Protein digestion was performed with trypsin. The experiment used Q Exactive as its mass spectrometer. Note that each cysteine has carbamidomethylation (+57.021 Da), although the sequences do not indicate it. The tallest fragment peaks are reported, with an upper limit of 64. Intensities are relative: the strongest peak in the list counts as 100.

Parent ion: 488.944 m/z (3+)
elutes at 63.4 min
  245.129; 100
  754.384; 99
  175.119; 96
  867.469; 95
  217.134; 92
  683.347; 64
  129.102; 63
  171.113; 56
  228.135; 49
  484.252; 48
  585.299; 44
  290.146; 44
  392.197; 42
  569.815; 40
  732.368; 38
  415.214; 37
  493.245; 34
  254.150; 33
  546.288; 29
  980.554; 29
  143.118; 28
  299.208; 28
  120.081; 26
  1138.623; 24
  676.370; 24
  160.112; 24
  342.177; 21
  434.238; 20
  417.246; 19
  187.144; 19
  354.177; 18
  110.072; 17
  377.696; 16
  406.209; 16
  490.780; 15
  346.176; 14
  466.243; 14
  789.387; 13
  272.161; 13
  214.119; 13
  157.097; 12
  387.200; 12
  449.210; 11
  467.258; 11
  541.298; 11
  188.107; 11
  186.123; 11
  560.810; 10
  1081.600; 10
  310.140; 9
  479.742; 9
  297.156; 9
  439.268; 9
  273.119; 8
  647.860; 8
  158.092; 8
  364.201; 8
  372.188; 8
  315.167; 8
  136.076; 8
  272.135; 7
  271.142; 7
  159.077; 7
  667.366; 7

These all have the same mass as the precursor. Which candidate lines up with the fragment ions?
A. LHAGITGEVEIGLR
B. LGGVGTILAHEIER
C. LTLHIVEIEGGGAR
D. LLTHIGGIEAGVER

Best fit: B
Matching the b and y ions to the spectrum gives 3 for A, 18 for B, 2 for C and 2 for D.

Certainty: 99%
Matched peaks: {"110.072": "imm H", "129.102": "internal GV-CO", "143.118": "a2", "157.097": "internal GV", "158.092": "y1-NH3", "159.077": "internal GT", "171.113": "b2", "175.119": "y1", "214.119": "internal GGV", "228.135": "b3", "254.150": "internal GTI-H2O", "271.142": "internal GGVG", "272.161": "internal GTI", "315.167": "internal GVGT", "342.177": "y5^2+", "377.696": "y6^2+", "417.246": "y3", "434.238": "y7^2+", "467.258": "b6-H2O", "490.780": "y8^2+", "546.288": "y4", "560.810": "y10-H2O^2+", "569.815": "y10^2+", "647.860": "y12^2+", "667.366": "y13-H2O^2+", "676.370": "y13^2+", "683.347": "y5", "754.384": "y6", "867.469": "y7", "980.554": "y8", "1081.600": "y9", "1138.623": "y10"}